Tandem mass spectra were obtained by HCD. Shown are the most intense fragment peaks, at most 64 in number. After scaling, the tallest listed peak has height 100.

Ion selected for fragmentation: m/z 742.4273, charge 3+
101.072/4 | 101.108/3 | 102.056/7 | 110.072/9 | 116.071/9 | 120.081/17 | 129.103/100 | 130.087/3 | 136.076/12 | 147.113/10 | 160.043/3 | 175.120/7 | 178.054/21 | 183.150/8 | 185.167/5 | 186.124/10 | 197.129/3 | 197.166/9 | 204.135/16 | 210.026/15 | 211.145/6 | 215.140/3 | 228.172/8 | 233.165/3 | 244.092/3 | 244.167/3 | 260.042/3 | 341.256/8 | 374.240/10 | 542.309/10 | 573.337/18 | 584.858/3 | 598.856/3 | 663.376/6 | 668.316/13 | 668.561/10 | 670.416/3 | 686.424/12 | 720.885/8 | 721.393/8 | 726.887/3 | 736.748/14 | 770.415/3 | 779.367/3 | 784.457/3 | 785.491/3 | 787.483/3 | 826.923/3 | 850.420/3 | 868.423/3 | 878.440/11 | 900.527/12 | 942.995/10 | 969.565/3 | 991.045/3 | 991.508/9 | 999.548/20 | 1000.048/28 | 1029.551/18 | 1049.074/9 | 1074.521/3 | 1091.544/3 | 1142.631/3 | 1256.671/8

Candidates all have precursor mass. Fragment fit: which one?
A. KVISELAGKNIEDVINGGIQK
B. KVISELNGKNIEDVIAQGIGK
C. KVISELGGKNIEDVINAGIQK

B (KVISELNGKNIEDVIAQGIGK). Ion matches (b and y): 7 for A, 24 for B and 9 for C.

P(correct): 0.99
Interpreted peaks: 101.072 immonium Q | 101.108 a1 | 102.056 immonium E | 129.103 y1-H2O | 130.087 y1-NH3 | 147.113 y1 | 186.124 y2-H2O | 204.135 y2 | 211.145 b2-NH3 | 228.172 b2 | 341.256 b3 | 374.240 y4 | 542.309 b10 2+ | 573.337 y6 | 598.856 b11 2+ | 663.376 b12 2+ | 670.416 b6 | 686.424 y7 | 720.885 b13 2+ | 721.393 y14 2+ | 736.748 parent-NH3 3+ | 770.415 b14 2+ | 784.457 b7 | 785.491 y8 | 900.527 y9 | 942.995 y18 2+ | 969.565 b9 | 991.045 y19-NH3 2+ | 999.548 y19 2+ | 1000.048 y19 2+ isotope | 1029.551 y10 | 1049.074 y20 2+ | 1142.631 y11 | 1256.671 y12